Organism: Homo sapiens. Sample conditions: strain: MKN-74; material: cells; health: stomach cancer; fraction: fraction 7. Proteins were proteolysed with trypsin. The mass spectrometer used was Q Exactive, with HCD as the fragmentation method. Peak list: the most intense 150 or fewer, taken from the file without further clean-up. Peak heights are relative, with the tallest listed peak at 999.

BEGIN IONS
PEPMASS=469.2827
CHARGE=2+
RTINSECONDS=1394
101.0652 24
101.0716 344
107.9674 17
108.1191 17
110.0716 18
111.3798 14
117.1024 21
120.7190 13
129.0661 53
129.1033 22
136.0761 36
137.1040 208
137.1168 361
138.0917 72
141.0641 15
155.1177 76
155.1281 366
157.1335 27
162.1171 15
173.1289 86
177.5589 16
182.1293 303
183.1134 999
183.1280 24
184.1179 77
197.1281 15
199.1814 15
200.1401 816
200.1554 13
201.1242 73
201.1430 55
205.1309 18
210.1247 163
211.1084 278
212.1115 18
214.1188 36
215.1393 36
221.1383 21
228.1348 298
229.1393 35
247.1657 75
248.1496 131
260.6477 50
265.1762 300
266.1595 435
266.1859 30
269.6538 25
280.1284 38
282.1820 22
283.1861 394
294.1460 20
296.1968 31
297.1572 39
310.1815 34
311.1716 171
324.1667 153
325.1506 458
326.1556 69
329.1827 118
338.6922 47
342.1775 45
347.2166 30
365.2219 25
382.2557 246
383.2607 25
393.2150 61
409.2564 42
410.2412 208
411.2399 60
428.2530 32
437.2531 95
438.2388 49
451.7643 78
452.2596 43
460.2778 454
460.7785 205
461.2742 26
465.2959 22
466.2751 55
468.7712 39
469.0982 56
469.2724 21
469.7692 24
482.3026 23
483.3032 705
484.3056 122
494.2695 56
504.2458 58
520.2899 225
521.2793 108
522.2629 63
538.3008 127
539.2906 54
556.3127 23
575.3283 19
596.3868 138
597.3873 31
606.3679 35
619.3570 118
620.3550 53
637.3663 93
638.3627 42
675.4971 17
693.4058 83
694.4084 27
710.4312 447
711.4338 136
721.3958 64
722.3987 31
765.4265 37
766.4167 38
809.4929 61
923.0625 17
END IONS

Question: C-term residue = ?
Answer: Lysine (K).

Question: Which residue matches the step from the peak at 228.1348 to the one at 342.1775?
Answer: Spacing 114.0427 -> asparagine (N), residue mass 114.0429.

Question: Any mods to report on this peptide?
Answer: Yes. What should be reported: a heavy SILAC label on K8.

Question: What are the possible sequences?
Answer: QVNITVQK(+8)
P(correct): 99%

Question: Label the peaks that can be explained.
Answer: int TV-H2O at 183.1134; a(2) at 200.1401; y(4) at 483.3032; b(3)-NH3 at 325.1506; p-H2O++ at 460.2778; y(6) at 710.4312; y(2)-NH3 at 266.1595; y(2) at 283.1861; y(1) at 155.1281; y(1)-H2O at 137.1168; a(1) at 101.0716; y(2)-H2O at 265.1762; b(2) at 228.1348; b(2)-NH3 at 211.1084; y(3) at 382.2557; p-H2O++ 13C at 460.7785; int NIT-H2O at 311.1716; b(2)-H2O at 210.1247; b(3)-H2O at 324.1667; y(5) at 596.3868; y(6) 13C at 711.4338; b(5)-H2O at 538.3008; y(4) 13C at 484.3056; int NIT at 329.1827; b(4)-H2O at 437.2531; b(6)-H2O at 637.3663; int TV-CO at 173.1289; y(6)-NH3 at 693.4058; int TV-H2O 13C at 184.1179; int TV at 201.1242; b(3)-NH3 13C at 326.1556; y(7) at 809.4929; y(4)-NH3 at 466.2751; a(2) 13C at 201.1430; b(4)-NH3 at 438.2388; b(3) at 342.1775; b(7)-NH3 at 766.4167; b(7)-H2O at 765.4265; int IT at 215.1393; int VN at 214.1188; b(2) 13C at 229.1393; int VNIT at 428.2530; y(5) 13C at 597.3873; y(6)-NH3 13C at 694.4084; y(3) 13C at 383.2607; b(5) at 556.3127; y(4)-H2O at 465.2959; b(2)-NH3 13C at 212.1115; int IT-H2O at 197.1281

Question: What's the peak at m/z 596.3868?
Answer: m/z 596.3868, ion y(5), the last 5 residues (ITVQK), charge 1+.

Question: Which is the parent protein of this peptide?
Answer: Very-long-chain (3R)-3-hydroxyacyl-CoA dehydratase 3 (HACD3, Q9P035), residues 77 to 84.

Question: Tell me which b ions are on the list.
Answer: b2, b3 and b5.

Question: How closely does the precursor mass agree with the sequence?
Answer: The deviation from the calculated m/z of 469.2815 is +2.6 ppm.